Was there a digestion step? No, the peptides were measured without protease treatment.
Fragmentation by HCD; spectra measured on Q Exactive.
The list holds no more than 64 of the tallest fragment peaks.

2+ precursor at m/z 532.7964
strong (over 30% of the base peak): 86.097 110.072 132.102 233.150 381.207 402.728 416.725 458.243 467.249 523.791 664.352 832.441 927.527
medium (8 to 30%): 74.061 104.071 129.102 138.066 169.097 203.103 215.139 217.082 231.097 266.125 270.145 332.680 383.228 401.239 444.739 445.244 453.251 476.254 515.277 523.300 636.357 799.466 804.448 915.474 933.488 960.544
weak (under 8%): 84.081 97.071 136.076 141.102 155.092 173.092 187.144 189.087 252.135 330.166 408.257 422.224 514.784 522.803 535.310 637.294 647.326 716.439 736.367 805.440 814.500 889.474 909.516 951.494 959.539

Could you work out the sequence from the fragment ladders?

The precursor's neutral mass is 1063.578 Da, given m/z 532.7964 and charge 2+.

y ladder (C-terminus first), start = water + proton (19.018):
y1 132.102: +113.084 = L/I
y2 233.150: +101.048 = T
y4 401.239: +168.089 = a gap that may be A + P (this step gives no order)
y? 799.466: +398.227 = residues left unassigned
y? 927.527: +128.061 = Q
Interval from the last y ion to the full peptide (MH+): 137.06 = H

Starting from a proton (1.007), the b series reads from the N-terminus:
b2 266.125: +265.118 = a gap that may be H + Q (this step gives no order)
b3 422.224: +156.099 = R
b4 535.310: +113.086 = L/I
b5 664.352: +129.042 = E
b7 832.441: +168.089 = a gap that may be A + P (this step gives no order)
b8 933.488: +101.047 = T
End of the b ladder to MH+ - H2O: 113.09 = L/I

The steps fix HQRLE[168.089]TL, where a mass stands for residues that they leave open. L is written for L/I.

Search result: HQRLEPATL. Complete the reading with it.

168.089 Da is PA, whose residues add up to 168.090.
The peptide's calculated mass is 1063.577 Da.

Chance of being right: 0.99
Assignments: imm. T at 74.061, imm. L/I at 86.097, imm. H at 110.072, y1 at 132.102, int PA-CO at 141.102, int PA at 169.097, int AT at 173.092, y2-H2O at 215.139, y2 at 233.150, int PAT-H2O at 252.135, b2 at 266.125, int PAT at 270.145, b5 2+ at 332.680, b6 2+ at 381.207, y4-H2O at 383.228, y4 at 401.239, b7 2+ at 416.725, b3 at 422.224, b8-H2O 2+ at 458.243, b8 2+ at 467.249, parent-H2O 2+ at 523.791, b4 at 535.310, a5 at 636.357, b5-NH3 at 647.326, b5 at 664.352, y7 at 799.466, a7 at 804.448, b7 at 832.441, y8-H2O at 909.516, b8-H2O at 915.474, y8 at 927.527, b8 at 933.488